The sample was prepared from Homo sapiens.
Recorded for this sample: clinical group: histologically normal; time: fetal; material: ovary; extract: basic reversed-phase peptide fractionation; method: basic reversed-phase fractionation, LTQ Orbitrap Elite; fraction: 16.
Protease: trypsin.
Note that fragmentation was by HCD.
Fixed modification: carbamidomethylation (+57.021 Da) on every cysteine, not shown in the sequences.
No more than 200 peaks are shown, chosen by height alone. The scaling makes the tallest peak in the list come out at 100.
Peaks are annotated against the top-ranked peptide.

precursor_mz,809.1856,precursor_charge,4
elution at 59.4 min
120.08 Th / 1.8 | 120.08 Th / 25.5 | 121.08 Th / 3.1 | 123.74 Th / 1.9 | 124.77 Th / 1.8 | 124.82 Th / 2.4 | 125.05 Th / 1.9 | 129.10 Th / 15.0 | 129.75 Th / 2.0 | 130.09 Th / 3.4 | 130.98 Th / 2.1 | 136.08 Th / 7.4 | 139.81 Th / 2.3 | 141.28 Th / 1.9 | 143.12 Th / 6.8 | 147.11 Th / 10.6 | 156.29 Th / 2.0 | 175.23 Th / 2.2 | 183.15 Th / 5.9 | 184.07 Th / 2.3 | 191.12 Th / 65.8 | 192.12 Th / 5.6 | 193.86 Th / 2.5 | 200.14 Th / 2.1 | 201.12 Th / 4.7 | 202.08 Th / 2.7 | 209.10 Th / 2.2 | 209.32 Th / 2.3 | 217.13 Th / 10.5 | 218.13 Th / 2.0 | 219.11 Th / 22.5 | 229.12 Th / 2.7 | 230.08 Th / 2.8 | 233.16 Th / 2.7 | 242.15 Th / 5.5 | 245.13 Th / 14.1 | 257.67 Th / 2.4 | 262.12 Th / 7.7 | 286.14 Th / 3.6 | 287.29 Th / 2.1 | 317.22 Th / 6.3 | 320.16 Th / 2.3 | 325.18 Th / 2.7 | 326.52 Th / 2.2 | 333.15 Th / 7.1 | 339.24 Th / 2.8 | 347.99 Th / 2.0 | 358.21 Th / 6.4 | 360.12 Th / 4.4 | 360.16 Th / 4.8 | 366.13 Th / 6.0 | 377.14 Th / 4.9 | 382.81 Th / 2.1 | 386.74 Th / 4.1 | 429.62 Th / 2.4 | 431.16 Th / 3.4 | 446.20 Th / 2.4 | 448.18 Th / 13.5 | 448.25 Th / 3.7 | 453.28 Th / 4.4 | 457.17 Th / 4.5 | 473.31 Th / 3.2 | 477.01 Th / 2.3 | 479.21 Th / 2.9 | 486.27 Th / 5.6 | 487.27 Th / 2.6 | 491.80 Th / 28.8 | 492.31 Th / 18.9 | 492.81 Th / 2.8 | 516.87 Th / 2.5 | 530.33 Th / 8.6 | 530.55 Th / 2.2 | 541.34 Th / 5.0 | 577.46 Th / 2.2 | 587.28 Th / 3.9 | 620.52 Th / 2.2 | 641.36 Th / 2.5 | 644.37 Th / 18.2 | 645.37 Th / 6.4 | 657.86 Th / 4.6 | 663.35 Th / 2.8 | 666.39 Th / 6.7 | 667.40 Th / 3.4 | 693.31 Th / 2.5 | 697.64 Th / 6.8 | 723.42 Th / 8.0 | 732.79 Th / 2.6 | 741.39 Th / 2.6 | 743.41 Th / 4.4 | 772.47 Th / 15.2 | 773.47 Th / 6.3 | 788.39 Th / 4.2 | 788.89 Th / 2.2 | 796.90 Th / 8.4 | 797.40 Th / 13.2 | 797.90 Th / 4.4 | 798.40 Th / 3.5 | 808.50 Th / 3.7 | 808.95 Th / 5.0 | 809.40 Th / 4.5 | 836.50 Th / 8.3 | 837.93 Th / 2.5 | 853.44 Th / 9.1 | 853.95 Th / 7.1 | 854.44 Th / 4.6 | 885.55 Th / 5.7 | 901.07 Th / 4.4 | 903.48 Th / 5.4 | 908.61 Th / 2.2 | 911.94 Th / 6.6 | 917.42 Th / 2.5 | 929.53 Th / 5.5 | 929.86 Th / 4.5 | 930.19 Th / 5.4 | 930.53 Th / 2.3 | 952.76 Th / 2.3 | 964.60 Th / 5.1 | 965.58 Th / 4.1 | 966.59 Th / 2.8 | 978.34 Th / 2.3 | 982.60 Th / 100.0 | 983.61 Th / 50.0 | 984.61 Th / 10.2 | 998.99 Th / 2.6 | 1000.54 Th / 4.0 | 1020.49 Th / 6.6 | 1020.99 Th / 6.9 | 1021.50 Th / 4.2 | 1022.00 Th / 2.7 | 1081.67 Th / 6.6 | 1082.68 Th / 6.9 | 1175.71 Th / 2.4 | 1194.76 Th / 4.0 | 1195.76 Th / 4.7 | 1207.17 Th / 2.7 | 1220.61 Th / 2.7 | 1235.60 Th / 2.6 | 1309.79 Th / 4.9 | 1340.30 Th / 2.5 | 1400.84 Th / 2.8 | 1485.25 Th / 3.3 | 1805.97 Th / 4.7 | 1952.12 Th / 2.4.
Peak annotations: y1+ (147.11); y3+ (317.22); y5+ (473.31); y6+ (530.33); y7+ (644.37); y8+ (772.47); y8++ (386.74); y9+ (885.55); y10+ (982.60); y10++ (491.80); y11+ (1081.67); y11++ (541.34); y12+ (1194.76); y13+ (1309.79); y25+++ (929.53); b2+ (219.11); b3+ (333.15); b4+ (448.18); b14++ (837.93); b17++ (1020.49); y1-H2O+ (129.10); y1-NH3+ (130.09); y10-NH3+ (965.58); b4-NH3+ (431.16); b10-NH3++ (587.28); a2+ (191.12); internal LS (201.12); internal ND-CO (202.08); internal PF-CO (217.13); internal DL (229.12); internal ND (230.08); internal IQ (242.15); internal PF (245.13); internal FN (262.12); internal PLK (339.24); internal PFI (358.21); internal DPF (360.16); internal SYD (366.13); internal FND (377.14); internal PLKN (453.28); internal LSYD (479.21); internal PFIQ (486.27); internal PFIQKE (743.41); immonium F (120.08); immonium Y (136.08); immonium F iso1 (121.08); a2+ iso1 (192.12); internal PFIQ iso1 (487.27); y10++ iso1 (492.31); y10++ iso2 (492.81); y7+ iso1 (645.37); y8+ iso1 (773.47); y25+++ iso1 (929.86); y25+++ iso2 (930.19); y10-NH3+ iso1 (966.59); y10+ iso1 (983.61); y10+ iso2 (984.61); b17++ iso1 (1020.99); b17++ iso2 (1021.50); b17++ iso3 (1022.00); y11+ iso1 (1082.68); y12+ iso1 (1195.76)
Peptide call: AFNDPFIQKEKENLSYDLVPLKNGGVGIK
Probability correct: 99%
Theoretical neutral mass: 3232.7132 Da | Matched intensity: 69% | Source protein: Heat shock protein 105 kDa (HSPH1, Q92598) | Protein positions: 74-102 | Residues the ladder does not order: A1-F2, P5-L14, S15-Y16, G25-V26, G27-I28